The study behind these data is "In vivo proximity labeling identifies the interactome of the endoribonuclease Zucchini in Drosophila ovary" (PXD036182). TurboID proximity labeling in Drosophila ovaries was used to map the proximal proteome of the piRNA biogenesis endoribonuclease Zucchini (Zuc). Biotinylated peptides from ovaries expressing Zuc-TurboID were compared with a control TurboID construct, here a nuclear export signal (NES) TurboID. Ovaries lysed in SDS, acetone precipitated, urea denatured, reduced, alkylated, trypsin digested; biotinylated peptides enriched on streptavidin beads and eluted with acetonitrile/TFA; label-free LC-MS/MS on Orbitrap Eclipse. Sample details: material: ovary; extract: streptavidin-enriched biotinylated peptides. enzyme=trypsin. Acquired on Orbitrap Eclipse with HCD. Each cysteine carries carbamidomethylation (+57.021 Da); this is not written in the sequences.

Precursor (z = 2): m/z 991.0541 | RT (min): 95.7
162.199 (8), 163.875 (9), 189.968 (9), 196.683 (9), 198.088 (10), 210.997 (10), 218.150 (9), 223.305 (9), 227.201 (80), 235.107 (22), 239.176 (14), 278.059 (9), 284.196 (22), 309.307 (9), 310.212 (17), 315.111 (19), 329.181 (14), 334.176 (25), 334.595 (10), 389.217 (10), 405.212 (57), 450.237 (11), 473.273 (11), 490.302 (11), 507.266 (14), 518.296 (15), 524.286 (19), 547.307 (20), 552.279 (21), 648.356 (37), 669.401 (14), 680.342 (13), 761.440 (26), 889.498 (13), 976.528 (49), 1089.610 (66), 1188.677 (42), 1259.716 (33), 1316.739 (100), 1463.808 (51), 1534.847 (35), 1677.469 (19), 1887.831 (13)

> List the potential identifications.
- IGIYAFGAVLSQLTTDIAK (confidence 99%)

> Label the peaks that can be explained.
mz,ion
218.15,y(2) +AK
547.31,y(5) +TDI
648.36,y(6) +T
761.44,y(7) +L
889.50,y(8) +Q
976.53,y(9) +S
1089.61,y(10) +L
1188.68,y(11) +V
1259.72,y(12) +A
1316.74,y(13) +G
1463.81,y(14) +F
1534.85,y(15) +A
284.20,b(3) +IGI
518.30,b(5) +YA
490.30,a(5)
235.11,internal YA
329.18,internal LSQ
334.18,internal GIY
405.21,internal GIYA

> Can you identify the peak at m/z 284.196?
The ion observed at m/z 284.196 is b(3). It represents the first 3 residues (IGI), charge 1+.

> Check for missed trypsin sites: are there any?
It has none.